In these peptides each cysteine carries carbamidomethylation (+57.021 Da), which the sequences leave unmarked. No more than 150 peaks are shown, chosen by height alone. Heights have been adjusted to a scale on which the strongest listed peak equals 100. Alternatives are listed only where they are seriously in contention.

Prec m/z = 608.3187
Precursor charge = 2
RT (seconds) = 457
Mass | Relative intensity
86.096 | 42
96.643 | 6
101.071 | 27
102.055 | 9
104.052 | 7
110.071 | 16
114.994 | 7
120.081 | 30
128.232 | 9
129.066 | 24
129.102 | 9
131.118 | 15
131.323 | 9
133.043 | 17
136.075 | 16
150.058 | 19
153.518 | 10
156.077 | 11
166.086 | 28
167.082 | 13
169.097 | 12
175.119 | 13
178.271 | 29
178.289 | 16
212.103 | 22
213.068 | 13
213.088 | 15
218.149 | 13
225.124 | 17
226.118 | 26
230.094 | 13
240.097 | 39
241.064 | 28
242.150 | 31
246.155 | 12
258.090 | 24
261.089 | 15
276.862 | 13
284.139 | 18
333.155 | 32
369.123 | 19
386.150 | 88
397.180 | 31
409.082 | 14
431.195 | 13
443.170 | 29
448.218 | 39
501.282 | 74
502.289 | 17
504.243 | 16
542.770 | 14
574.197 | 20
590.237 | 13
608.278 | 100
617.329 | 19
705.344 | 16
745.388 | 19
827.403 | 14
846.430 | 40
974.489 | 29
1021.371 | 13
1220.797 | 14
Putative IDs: {"LQQTQIEEAR": "99%"}
Calculated monoisotopic mass: 1214.6255 Da
Explained intensity: 21%
Protein match: Agrin (AGRN, O00468)
Species: Homo sapiens
Observed mass: 1214.623 Da
Termini: one end was not made by the enzyme
Order taken from the database: L1-Q2
Identified fragments: 86.096 (imm(L/I)), 101.071 (imm(Q)), 102.055 (imm(E)), 175.119 (y1), 225.124 (b2-17), 242.150 (b2), 246.155 (y2), 504.243 (y4), 542.770 (y9-18(2+)), 617.329 (y5), 745.388 (y6), 846.430 (y7), 974.489 (y8)

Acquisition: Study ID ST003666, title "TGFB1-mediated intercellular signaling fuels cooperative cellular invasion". The sample material stems from Homo sapiens. Conditions of this sample: material: conditioned medium; strain: follower subpopulation. Proteolytic enzyme: trypsin. Data were collected with HCD fragmentation on Thermo Orbitrap Fusion Lumos Tribrid.